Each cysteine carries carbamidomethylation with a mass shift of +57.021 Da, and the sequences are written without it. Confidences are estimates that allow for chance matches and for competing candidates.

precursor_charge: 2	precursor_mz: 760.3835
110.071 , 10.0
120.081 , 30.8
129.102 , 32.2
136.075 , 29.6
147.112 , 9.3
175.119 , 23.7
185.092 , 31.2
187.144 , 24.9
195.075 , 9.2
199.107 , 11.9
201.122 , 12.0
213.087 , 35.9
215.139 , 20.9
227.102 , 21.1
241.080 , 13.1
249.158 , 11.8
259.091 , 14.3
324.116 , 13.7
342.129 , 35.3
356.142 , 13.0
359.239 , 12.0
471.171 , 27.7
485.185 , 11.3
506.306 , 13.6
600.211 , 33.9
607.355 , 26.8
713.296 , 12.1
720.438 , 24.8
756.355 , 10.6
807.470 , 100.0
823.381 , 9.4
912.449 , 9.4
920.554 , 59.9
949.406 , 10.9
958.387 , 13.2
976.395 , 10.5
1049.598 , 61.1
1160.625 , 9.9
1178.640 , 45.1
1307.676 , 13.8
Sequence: DPEEELSLTFALR
How sure: near certain
Next best: none in contention
Elemental formula: C67H106N16O24
Bond coverage: 10 of 12
Protein: Tripeptidyl-peptidase 1 (TPP1, O14773)
Organism: Homo sapiens
Measured neutral mass: 1518.752 Da
Residues the ladder does not order: D1-P2, A11-L12
Peak labels:
- 175.119: y1
- 359.239: y3
- 506.306: y4
- 607.355: y5
- 720.438: y6
- 807.470: y7
- 920.554: y8
- 1049.598: y9
- 1178.640: y10
- 1307.676: y11
- 213.087: b2
- 342.129: b3
- 471.171: b4
- 600.211: b5
- 713.296: b6
- 1160.625: y10-H2O
- 195.075: b2-H2O
- 324.116: b3-H2O
- 185.092: a2
- 187.144: internal LT-CO
- 199.107: internal PE-CO
- 201.122: internal LS
- 215.139: internal LT
- 227.102: internal PE
- 241.080: internal EE-H2O
- 259.091: internal EE
- 356.142: internal PEE
- 485.185: internal PEEE
- 120.081: imm. F

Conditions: Taxonomy: Homo sapiens. Peptide fragmentation: HCD.